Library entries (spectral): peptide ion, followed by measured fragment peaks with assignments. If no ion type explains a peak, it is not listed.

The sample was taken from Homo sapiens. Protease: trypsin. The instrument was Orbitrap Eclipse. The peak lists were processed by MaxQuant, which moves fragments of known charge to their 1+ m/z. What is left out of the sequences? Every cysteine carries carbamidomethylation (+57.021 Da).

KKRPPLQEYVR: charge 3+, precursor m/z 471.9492
[129.102, 346] "b2^2"
[175.118, 112] "y1"
[501.272, 59] "y8^2"
[566.290, 46] "y4"
[579.320, 62] "y9^2"
[634.860, 46] "y10-17^2"
[694.349, 62] "y5"
[1285.733, 505] "y10"
[1413.827, 1000] "precursor"
Estimated confidence: very high, 99%